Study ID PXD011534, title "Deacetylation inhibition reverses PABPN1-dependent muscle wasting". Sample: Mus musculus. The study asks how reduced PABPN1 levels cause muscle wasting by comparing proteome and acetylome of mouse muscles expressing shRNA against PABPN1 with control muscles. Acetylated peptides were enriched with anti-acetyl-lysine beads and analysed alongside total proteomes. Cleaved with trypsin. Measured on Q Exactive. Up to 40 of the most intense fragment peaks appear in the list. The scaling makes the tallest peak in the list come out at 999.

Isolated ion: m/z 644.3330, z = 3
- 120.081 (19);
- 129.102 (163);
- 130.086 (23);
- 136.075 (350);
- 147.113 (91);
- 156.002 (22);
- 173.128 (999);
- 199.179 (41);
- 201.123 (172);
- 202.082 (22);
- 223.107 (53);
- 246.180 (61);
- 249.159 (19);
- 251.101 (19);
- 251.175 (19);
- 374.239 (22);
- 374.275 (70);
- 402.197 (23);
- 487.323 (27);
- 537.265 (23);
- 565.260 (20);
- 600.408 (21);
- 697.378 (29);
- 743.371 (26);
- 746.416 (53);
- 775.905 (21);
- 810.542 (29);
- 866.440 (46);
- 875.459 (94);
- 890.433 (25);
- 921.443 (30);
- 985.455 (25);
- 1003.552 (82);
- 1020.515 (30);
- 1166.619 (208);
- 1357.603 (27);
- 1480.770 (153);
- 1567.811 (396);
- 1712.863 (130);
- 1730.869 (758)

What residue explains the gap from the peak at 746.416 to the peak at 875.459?
The residue mass of glutamate (E) is 129.043, which matches the gap of 129.043.

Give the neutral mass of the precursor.
1929.977 Da, obtained as 3 × (m/z − 1.00728).

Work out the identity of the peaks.
129.102 [y1-18] | 130.086 [y1-17] | 136.075 [immonium Y] | 147.113 [y1] | 173.128 [a2] | 201.123 [b2] | 202.082 [int. SN] | 223.107 [int. YS-28] | 246.180 [y2] | 251.101 [int. YS] | 374.275 [y3] | 402.197 [int. SSNI] | 697.378 [y11^2+] | 746.416 [y6] | 875.459 [y7] | 1003.552 [y8] | 1166.619 [y9] | 1480.770 [y12] | 1567.811 [y13] | 1712.863 [y14-18] | 1730.869 [y14]

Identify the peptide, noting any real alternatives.
SLYSSNIYKEAWDKVK
Match probability: 0.99
Close rivals: none in contention

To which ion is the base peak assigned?
mz=173.128; ion=a2; description=the first 2 residues (SL), charge 1+, minus CO